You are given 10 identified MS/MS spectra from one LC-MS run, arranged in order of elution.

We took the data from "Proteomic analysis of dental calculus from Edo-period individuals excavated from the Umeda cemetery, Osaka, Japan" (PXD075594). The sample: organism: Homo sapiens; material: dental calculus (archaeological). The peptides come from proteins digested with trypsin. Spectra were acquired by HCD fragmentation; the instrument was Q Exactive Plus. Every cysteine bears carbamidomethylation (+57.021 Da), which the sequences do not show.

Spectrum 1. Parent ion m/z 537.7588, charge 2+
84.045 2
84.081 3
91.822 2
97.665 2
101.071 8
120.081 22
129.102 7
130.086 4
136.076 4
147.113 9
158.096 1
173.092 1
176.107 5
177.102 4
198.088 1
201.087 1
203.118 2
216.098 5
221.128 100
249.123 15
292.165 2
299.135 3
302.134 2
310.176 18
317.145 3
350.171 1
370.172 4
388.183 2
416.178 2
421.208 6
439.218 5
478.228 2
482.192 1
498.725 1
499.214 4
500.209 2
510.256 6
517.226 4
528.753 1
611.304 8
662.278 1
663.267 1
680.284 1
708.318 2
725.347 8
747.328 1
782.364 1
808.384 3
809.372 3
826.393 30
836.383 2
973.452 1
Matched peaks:
  84.05 imm. E-H2O
  84.08 imm. K-NH3
  120.08 imm. F
  129.10 y1-H2O
  130.09 y1-NH3
  136.08 imm. Y
  147.11 y1
  173.09 TA internal
  198.09 TN-H2O internal
  201.09 AE internal
  216.10 TN internal
  221.13 a2
  249.12 b2
  292.17 y2-H2O
  299.14 TNT-H2O internal
  302.13 TAE internal
  310.18 y2
  317.15 TNT internal
  350.17 b3
  388.18 TNTA internal
  416.18 NTAE internal
  421.21 y3-H2O
  439.22 y3
  478.23 y8-H2O 2+
  510.26 y4
  528.75 prec-H2O 2+
  611.30 y5
  708.32 y6-NH3
  725.35 y6
  747.33 b7-H2O
  808.38 y7-H2O
  809.37 y7-NH3
  826.39 y7
Call: TFTNTAEYK
Assignment confidence: near certain, 99%
Other possibilities: none close
Calculated mass: 1073.5029 Da
Bonds covered: 7 of 8
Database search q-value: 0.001
Neutral mass: 1073.503 Da

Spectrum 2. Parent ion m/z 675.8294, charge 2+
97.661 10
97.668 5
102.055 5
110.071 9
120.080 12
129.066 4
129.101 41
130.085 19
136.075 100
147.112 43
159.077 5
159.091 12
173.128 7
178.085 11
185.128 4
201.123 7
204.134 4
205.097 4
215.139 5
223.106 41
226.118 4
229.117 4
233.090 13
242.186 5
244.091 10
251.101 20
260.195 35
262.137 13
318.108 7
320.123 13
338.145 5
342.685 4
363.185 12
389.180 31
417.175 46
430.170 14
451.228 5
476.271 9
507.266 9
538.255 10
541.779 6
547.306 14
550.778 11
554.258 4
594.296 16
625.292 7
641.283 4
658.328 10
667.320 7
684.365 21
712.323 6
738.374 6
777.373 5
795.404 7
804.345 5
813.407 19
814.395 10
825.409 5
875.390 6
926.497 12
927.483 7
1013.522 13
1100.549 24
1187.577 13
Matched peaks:
  102.06 imm. E
  110.07 imm. H
  129.10 y1-H2O
  130.09 y1-NH3
  136.08 imm. Y
  147.11 y1
  173.13 SL-CO internal
  185.13 AL internal
  201.12 SL internal
  215.14 LT internal
  223.11 a2
  233.09 b2-H2O
  251.10 b2
  262.14 y2
  320.12 b3-H2O
  338.15 EHA internal
  342.69 y6 2+
  363.19 y3
  451.23 LEHA internal
  476.27 y4
  507.27 y9 2+
  538.26 b5
  541.78 y10-H2O 2+
  547.31 y5
  550.78 y10 2+
  594.30 y11 2+
  667.32 prec-NH3 2+
  684.37 y6
  795.40 y7-H2O
  804.35 b7
  813.41 y7
  875.39 b8
  926.50 y8
  1013.52 y9
  1100.55 y10
  1187.58 y11
Call: YSSSLEHALTDK
Assignment confidence: near certain, 99%
Other possibilities: none close
Calculated mass: 1349.6463 Da
Bonds covered: 11 of 11
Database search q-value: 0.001
Neutral mass: 1349.644 Da

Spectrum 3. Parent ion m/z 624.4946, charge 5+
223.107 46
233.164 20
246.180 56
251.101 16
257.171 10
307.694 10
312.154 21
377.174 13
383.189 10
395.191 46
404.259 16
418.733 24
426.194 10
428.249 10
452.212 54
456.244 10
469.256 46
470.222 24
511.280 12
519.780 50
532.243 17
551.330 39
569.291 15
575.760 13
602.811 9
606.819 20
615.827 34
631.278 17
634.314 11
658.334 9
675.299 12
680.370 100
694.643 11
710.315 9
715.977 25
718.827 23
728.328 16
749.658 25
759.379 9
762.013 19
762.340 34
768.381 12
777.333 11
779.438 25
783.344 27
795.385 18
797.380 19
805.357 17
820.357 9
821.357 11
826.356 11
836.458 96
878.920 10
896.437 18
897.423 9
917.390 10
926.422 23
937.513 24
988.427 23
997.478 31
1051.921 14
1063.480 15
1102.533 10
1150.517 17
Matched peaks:
  246.18 y2
  428.25 b4
  532.24 y8 2+
  575.76 y9 2+
  631.28 y10-NH3 2+
  634.31 y5
  675.30 y11 2+
  710.32 y12-NH3 2+
  715.98 y18 3+
  718.83 y12 2+
  749.66 y19 3+
  759.38 b14-H2O 2+
  768.38 b14 2+
  783.34 y20 3+
  797.38 y6
  826.36 y21 3+
  926.42 y7
  1063.48 y8
  1150.52 y9
Call: IKEGLTETTYRDAGM[Oxidation]SAQSHEYCVEVK
Assignment confidence: near certain, 99%
Other possibilities: none close
Calculated mass: 3117.4383 Da
Bonds covered: 14 of 26
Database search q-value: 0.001
Neutral mass: 3117.437 Da

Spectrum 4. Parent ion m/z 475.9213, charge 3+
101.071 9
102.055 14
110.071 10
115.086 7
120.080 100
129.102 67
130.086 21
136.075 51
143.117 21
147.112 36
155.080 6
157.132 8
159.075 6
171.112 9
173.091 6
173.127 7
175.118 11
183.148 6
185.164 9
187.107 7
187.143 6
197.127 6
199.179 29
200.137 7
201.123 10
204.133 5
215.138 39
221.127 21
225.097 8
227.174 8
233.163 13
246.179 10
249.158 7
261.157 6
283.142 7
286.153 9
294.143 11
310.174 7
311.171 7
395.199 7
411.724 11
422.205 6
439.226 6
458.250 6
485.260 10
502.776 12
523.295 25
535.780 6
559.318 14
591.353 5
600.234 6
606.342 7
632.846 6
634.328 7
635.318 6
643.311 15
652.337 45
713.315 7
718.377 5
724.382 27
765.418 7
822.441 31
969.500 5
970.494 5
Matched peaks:
  101.07 a1
  102.06 imm. E
  120.08 imm. F
  129.10 y1-H2O
  130.09 y1-NH3
  136.08 imm. Y
  143.12 GI-CO internal
  147.11 y1
  171.11 GI internal
  187.11 y2-NH3
  187.14 IT-CO internal
  197.13 IT-H2O internal
  204.13 y2
  215.14 IT internal
  225.10 b2-H2O
  411.72 y7 2+
  439.23 b4-H2O
  485.26 y8 2+
  523.30 y4
  535.78 y9 2+
  634.33 y5-H2O
  643.31 b6-H2O
  652.34 y5
  765.42 y6
  822.44 y7
  969.50 y8
Call: QNITFGIEYRGK
Assignment confidence: near certain, 99%
Other possibilities: none close
Calculated mass: 1424.7412 Da
Bonds covered: 8 of 11
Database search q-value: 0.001
Neutral mass: 1424.742 Da

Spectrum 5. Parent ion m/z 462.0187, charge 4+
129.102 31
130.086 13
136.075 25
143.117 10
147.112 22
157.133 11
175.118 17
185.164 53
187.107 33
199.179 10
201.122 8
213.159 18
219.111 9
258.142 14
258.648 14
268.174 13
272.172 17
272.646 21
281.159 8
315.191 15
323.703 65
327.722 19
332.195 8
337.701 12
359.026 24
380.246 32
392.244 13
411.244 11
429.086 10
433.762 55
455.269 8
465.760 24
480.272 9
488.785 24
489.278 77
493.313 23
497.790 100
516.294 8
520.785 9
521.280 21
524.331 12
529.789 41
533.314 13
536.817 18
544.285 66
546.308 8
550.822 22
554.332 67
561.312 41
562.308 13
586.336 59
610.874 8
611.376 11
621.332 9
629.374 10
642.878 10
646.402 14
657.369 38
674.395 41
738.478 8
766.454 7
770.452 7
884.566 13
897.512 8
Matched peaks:
  175.12 y1
  268.17 b2-NH3
  272.17 y2
  272.65 b4-NH3 2+
  281.16 b4 2+
  327.72 y5 2+
  337.70 b5 2+
  392.24 y6 2+
  411.24 y3-NH3
  433.76 y7-CH4SO 2+
  465.76 y7 2+
  497.79 y8-CH4SO 2+
  520.79 y8-H2O 2+
  521.28 y8-NH3 2+
  524.33 y4-NH3
  529.79 y8 2+
  533.31 a4
  544.29 b4-NH3
  554.33 y9-CH4SO 2+
  561.31 b4
  586.34 y9 2+
  610.87 y10-CH4SO 2+
  611.38 y10-CH4SO 2+ iso1
  642.88 y10 2+
  646.40 a5
  657.37 b5-NH3
  674.40 b5
  766.45 y6-NH3
  770.45 b6-NH3
Call: KRFEILQM[Oxidation]ELLRPR
Assignment confidence: near certain, 99%
Other possibilities: none close
Calculated mass: 1844.0455 Da
Bonds covered: 8 of 13
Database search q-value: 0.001
Neutral mass: 1844.046 Da

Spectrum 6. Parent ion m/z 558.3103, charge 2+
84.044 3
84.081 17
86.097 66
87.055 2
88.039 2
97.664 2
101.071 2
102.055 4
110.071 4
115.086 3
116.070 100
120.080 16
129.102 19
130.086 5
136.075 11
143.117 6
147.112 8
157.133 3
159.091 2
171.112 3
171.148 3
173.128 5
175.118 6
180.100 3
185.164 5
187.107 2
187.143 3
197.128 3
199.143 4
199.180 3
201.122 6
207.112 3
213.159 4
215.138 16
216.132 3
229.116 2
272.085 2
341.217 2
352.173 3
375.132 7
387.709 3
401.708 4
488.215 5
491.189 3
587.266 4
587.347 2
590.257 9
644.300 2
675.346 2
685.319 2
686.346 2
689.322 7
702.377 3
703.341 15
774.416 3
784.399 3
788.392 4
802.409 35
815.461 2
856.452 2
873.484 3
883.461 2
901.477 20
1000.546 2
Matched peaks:
  84.08 imm. K-NH3
  86.10 imm. L/I
  88.04 imm. D
  116.07 y1
  171.15 VV-CO internal
  185.16 VL-CO internal
  197.13 y2-H2O
  199.14 VV internal
  213.16 VL internal
  215.14 y2
  216.13 b2
  352.17 b6 2+
  375.13 CDV internal
  401.71 b7 2+
  488.22 CDVL internal
  491.19 b4
  590.26 b5
  675.35 a6
  703.34 b6
  774.42 a7
  784.40 b7-H2O
  802.41 b7
  873.48 a8
  883.46 b8-H2O
  901.48 b8
  1000.55 b9
Call: SKCDVLVVVP
Assignment confidence: near certain, 99%
Other possibilities: none close
Calculated mass: 1114.6056 Da
Bonds covered: 7 of 9
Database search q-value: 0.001
Neutral mass: 1114.606 Da

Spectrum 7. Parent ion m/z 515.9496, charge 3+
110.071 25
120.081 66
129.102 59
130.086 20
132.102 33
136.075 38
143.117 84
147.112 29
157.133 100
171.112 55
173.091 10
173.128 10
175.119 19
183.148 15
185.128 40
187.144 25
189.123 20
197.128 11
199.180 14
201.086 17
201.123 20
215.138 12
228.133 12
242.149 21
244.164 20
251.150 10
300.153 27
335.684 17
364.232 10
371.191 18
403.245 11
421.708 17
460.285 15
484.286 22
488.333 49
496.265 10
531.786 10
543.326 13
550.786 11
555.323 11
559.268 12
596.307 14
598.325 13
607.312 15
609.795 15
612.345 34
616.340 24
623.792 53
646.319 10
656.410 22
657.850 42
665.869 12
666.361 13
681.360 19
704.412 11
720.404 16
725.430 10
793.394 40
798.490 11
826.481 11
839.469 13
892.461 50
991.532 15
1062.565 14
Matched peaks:
  120.08 imm. F
  129.10 y1-H2O
  130.09 y1-NH3
  147.11 y1
  157.13 a2
  185.13 b2
  242.15 b3
  300.15 GIE internal
  371.19 GIEA internal
  496.27 y9 2+
  531.79 y10 2+
  596.31 y11 2+
  646.32 y6
  681.36 y13 2+
  793.39 y7
  892.46 y8
  991.53 y9
  1062.57 y10
Call: ALGIEAVVFDRGGNK
Assignment confidence: near certain, 99%
Other possibilities: none close
Calculated mass: 1544.8311 Da
Bonds covered: 9 of 14
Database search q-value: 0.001
Neutral mass: 1544.827 Da

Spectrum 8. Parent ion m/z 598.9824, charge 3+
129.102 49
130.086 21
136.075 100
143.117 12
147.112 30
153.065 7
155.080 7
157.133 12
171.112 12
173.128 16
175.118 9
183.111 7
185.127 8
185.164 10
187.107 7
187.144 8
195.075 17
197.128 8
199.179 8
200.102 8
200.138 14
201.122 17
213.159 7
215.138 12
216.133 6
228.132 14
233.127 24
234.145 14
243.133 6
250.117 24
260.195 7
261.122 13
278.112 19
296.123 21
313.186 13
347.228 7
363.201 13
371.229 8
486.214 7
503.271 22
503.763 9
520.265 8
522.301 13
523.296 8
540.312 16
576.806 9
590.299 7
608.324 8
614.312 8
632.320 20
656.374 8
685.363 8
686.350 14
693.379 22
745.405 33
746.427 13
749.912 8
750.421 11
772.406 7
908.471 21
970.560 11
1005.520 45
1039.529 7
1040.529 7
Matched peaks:
  129.10 y1-H2O
  130.09 y1-NH3
  136.08 imm. Y
  147.11 y1
  157.13 AL-CO internal
  185.13 AL internal
  200.10 b2
  200.14 IN-CO internal
  215.14 LE-CO internal
  228.13 IN internal
  233.13 PY-CO internal
  243.13 LE internal
  250.12 NY-CO internal
  260.20 y2
  261.12 PY internal
  278.11 NY internal
  313.19 b3
  371.23 y3-NH3
  486.21 LEDQ internal
  522.30 b5-H2O
  540.31 b5
  614.31 y5-H2O
  632.32 y5
  685.36 b6-H2O
  686.35 b6-NH3
  745.41 y6
  908.47 y7
  1005.52 y8
Call: QALINYSPYLEDQIK
Assignment confidence: near certain, 99%
Other possibilities: none close
Calculated mass: 1793.9200 Da
Bonds covered: 9 of 14
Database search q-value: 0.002
Neutral mass: 1793.925 Da

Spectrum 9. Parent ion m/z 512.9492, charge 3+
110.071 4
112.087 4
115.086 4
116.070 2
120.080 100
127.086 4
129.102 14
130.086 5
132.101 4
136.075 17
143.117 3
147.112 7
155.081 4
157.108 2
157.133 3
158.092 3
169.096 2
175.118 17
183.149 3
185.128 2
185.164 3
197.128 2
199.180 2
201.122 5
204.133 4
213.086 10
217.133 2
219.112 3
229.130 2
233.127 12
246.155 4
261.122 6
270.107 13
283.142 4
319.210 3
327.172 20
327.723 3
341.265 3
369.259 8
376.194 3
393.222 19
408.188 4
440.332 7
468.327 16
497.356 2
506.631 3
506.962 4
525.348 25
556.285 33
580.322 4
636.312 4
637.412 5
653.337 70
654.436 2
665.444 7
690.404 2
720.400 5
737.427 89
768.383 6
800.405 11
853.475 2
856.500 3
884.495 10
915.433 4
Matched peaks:
  112.09 imm. R-NH3
  120.08 b2-NH3 2+
  127.09 GP-CO internal
  136.08 imm. Y
  155.08 GP internal
  157.11 y1-H2O
  158.09 y1-NH3
  175.12 y1
  213.09 PD internal
  219.11 FA internal
  229.13 y2-NH3
  233.13 PY-CO internal
  246.16 y2
  261.12 PY internal
  270.11 GPD internal
  327.17 y5 2+
  341.27 a3
  369.26 b3
  376.19 y3-NH3
  393.22 y3
  408.19 FPY internal
  440.33 a4
  468.33 b4
  497.36 a5
  525.35 b5
  556.29 y4
  636.31 y5-NH3
  653.34 y5
  720.40 b7-NH3
  737.43 b7
  800.41 y6
  856.50 a8
  884.50 b8
  915.43 y7
Call: RVLVGPDFPYFAR
Assignment confidence: near certain, 99%
Other possibilities: none close
Calculated mass: 1535.8249 Da
Bonds covered: 10 of 12
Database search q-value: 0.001
Neutral mass: 1535.826 Da

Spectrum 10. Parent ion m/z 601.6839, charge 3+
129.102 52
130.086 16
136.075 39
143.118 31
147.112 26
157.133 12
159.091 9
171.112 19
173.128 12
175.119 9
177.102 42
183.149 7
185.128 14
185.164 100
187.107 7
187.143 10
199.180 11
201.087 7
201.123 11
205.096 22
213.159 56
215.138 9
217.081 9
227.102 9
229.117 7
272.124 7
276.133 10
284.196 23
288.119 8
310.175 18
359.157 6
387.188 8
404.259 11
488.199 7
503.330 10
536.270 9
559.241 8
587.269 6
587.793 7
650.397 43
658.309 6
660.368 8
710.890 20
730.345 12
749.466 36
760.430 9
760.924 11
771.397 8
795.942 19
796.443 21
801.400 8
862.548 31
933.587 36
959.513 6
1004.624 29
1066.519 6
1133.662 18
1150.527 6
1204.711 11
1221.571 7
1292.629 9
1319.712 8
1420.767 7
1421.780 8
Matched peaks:
  129.10 y1-H2O
  130.09 y1-NH3
  143.12 AV-CO internal
  147.11 y1
  157.13 LA-CO internal
  171.11 AV internal
  173.13 VT-CO internal
  185.13 LA internal
  185.16 a2
  201.09 AE internal
  201.12 VT internal
  213.16 b2
  217.08 TD internal
  272.12 AEA internal
  284.20 b3
  288.12 TDA internal
  387.19 AVTD internal
  404.26 y3
  503.33 y4
  650.40 y5
  660.37 y12 2+
  710.89 y13 2+
  749.47 y6
  760.43 y14 2+
  795.94 y15 2+
  796.44 y15 2+ iso1
  862.55 y7
  933.59 y8
  1004.62 y9
  1133.66 y10
  1204.71 y11
  1319.71 y12
  1420.77 y13
  1421.78 y13 iso1
Call: VLAVTDAEAAIVFVRTK
Assignment confidence: near certain, 99%
Other possibilities: none close
Calculated mass: 1802.0302 Da
Bonds covered: 14 of 16
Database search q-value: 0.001
Neutral mass: 1802.030 Da